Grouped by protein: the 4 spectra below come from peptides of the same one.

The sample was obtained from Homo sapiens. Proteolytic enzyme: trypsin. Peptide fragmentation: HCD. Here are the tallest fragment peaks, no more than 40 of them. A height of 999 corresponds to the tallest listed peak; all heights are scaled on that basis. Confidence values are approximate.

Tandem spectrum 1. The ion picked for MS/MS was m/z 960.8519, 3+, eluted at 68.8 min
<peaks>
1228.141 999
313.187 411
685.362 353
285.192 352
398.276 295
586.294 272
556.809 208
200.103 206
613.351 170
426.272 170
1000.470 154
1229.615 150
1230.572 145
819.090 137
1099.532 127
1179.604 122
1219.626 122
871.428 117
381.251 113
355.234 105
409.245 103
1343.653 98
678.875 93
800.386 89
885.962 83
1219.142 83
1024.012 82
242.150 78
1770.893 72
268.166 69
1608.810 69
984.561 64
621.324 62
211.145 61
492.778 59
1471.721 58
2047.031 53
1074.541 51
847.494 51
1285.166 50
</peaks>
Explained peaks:
* 200.103 = b3
* 211.145 = internal LP
* 242.150 = internal QL
* 285.192 = a4
* 313.187 = b4
* 355.234 = internal AGLL
* 381.251 = internal GLLP
* 398.276 = a5
* 409.245 = internal PPLT
* 426.272 = b5
* 586.294 = y5
* 621.324 = internal PPLTPD
* 685.362 = y6
* 800.386 = y7
* 871.428 = y8
* 1000.470 = y9
* 1024.012 = y18++
* 1074.541 = y19++
* 1099.532 = y10
* 1179.604 = y21++
* 1219.142 = y22-H2O++
* 1219.626 = y22-NH3++
* 1228.141 = y22++
* 1230.572 = y11
* 1343.653 = y12
* 1471.721 = y13
* 2047.031 = y18
Best match: AAGLLPPLTPDLLHQLMVEADVPGQER (very high, 99%)

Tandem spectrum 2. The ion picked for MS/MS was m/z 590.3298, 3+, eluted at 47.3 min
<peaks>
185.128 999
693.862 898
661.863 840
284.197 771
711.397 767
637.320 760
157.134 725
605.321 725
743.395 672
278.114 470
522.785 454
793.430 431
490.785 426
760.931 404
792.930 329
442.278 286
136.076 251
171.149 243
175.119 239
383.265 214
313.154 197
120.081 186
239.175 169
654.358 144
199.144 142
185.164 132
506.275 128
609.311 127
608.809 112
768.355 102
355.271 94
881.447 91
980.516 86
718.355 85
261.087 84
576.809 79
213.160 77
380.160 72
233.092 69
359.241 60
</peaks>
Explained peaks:
* 157.134 = a2
* 171.149 = internal VV-CO
* 175.119 = y1
* 185.128 = b2
* 185.164 = internal LV-CO
* 199.144 = internal VV
* 213.160 = internal LV
* 284.197 = b3
* 355.271 = a4
* 359.241 = y3
* 383.265 = b4
* 442.278 = y4-CH4SO
* 490.785 = y9-CH4SO++
* 506.275 = y4
* 522.785 = y9++
* 576.809 = y11-CH4SO++
* 605.321 = y12-CH4SO++
* 608.809 = y11++
* 609.311 = y11++ M+1
* 637.320 = y12++
* 654.358 = y6-CH4SO
* 661.863 = y13-CH4SO++
* 693.862 = y13++
* 711.397 = y14-CH4SO++
* 718.355 = y6
* 743.395 = y14++
* 760.931 = y15-CH4SO++
* 792.930 = y15++
* 793.430 = y15++ M+1
Best match: ALVVIGGDGLRPDM(ox)ALR (very high, 99%)

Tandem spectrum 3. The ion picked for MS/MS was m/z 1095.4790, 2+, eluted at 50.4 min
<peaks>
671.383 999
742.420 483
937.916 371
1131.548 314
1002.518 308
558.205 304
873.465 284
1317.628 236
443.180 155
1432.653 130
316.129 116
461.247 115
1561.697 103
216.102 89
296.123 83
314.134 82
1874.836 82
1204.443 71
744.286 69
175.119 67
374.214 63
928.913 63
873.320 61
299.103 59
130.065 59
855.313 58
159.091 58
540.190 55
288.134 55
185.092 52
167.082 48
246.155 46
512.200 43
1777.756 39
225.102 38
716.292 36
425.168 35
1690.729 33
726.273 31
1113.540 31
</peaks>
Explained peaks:
* 159.091 = imm. W
* 167.082 = internal PS-H2O
* 175.119 = y1
* 185.092 = internal PS
* 246.155 = y2
* 288.134 = a2
* 296.123 = internal EPS-H2O
* 314.134 = internal EPS
* 316.129 = b2
* 374.214 = y3
* 443.180 = internal EPSQ(deam)
* 461.247 = y4
* 558.205 = internal PSQ(deam)ED
* 671.383 = y6
* 742.420 = y7
* 744.286 = internal PSQ(deam)EDW
* 855.313 = b7-H2O
* 873.320 = b7
* 873.465 = y8
* 928.913 = y16-H2O++
* 937.916 = y16++
* 1113.540 = y10-H2O
* 1131.548 = y10
* 1317.628 = y11
* 1432.653 = y12
* 1561.697 = y13
* 1690.729 = y14
* 1777.756 = y15
* 1874.836 = y16
Best match: WEPSQ(deam)EDWEEMAPLSQAR (very high, 99%)

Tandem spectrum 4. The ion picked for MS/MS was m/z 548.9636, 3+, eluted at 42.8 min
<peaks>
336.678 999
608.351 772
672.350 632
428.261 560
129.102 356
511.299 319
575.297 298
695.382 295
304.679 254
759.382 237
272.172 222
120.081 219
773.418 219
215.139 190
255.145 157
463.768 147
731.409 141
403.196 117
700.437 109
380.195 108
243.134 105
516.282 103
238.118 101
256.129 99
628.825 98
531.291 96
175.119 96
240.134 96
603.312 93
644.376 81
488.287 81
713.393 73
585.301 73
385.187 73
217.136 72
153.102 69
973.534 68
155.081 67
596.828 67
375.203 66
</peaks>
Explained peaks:
* 120.081 = imm. F
* 155.081 = internal PG
* 175.119 = y1
* 215.139 = a2
* 238.118 = internal PGT-H2O
* 243.134 = b2
* 255.145 = y2-NH3
* 256.129 = internal PGT
* 272.172 = y2
* 304.679 = y6-CH4SO++
* 336.678 = y6++
* 380.195 = y7++
* 403.196 = internal PGTF
* 428.261 = y4
* 511.299 = y5-CH4SO
* 516.282 = internal PGTFL
* 575.297 = y5
* 603.312 = internal PGTFLS
* 608.351 = y6-CH4SO
* 628.825 = b12-H2O++
* 672.350 = y6
* 695.382 = y7-CH4SO
* 759.382 = y7
* 773.418 = b7
* 973.534 = b9
Best match: LEKPGTFLSPM(ox)GVPR (very high, 99%)

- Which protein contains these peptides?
  Kelch-like protein 33 (KLHL33, A6NCF5).

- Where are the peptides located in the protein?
  AAGLLPPLTPDLLHQLMVEADVPGQER (177-203), ALVVIGGDGLRPDMALR (210-226), WEPSQEDWEEMAPLSQAR (295-312), LEKPGTFLSPMGVPR (394-408).

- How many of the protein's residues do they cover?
  Coverage = 77/533 residues = 14%.